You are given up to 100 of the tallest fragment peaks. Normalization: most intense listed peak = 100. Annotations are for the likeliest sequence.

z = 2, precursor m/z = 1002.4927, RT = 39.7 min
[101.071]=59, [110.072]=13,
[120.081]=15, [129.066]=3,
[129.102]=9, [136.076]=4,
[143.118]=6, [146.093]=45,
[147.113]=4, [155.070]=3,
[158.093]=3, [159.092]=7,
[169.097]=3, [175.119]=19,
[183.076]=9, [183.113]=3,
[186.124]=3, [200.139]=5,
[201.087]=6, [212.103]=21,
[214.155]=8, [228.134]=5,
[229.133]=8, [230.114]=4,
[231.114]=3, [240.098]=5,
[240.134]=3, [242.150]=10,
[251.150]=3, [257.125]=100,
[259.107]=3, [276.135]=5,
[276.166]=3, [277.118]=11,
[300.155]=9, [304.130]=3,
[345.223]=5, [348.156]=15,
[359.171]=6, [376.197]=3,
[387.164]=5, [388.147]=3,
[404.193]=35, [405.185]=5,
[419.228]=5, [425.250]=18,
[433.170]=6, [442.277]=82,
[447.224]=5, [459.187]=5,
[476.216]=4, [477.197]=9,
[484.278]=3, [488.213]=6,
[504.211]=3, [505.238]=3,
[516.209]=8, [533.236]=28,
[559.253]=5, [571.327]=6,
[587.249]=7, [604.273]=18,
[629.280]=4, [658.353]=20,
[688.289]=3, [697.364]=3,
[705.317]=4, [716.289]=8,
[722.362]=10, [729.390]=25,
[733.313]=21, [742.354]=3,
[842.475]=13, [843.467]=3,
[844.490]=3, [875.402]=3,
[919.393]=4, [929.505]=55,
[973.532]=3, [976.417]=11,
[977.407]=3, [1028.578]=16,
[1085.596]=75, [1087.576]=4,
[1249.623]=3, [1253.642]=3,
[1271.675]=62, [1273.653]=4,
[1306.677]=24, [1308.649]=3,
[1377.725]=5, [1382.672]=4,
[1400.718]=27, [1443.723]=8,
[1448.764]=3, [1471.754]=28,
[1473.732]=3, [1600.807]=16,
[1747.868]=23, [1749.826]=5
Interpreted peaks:
175.119: y_1+
345.223: y_3+
442.277: y_4+
658.353: y_6+
729.390: y_7+
842.475: y_8+
929.505: y_9+
1028.578: y_10+
1085.596: y_11+
1271.675: y_12+
1400.718: y_13+
1471.754: y_14+
1600.807: y_15+
1747.868: y_16+
129.066: b_1+
257.125: b_2+
404.193: b_3+
533.236: b_4+
604.273: b_5+
733.313: b_6+
919.393: b_7+
976.417: b_8+
158.093: y_1-NH3+
425.250: y_4-NH3+
240.098: b_2-NH3+
387.164: b_3-NH3+
516.209: b_4-NH3+
587.249: b_5-NH3+
716.289: b_6-NH3+
101.071: a_1+
229.133: a_2+
376.197: a_3+
505.238: a_4+
705.317: a_6+
183.076: int. EA-H2O
201.087: int. EA
259.107: int. FE-H2O
276.135: int. QF
277.118: int. FE
348.156: int. FEA
476.216: int. QFEA
477.197: int. FEAE
120.081: imm. F
159.092: imm. W
Potential peptides:
#1 (cam)-AQFEAEWGVSLASEPGLR | 80%
Precursor neutral mass: 2002.971 Da

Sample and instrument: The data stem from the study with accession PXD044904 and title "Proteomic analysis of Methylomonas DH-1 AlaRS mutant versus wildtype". The sample was sourced from Methylomonas sp. The study asks why a single-point mutation (L219M) in alanyl-tRNA synthetase raises lactate tolerance in the methanotroph Methylomonas sp. DH-1. Whole-cell proteomes of strains carrying wild-type AlaRS or AlaRS L219M were compared under normal growth and lactate stress. Experimental condition: strain: DH-1; material: cells; medium: nitrate mineral salts medium with 20% methane. The peptides result from digestion with trypsin. Mass spectrometer Q Exactive Plus, fragmentation HCD.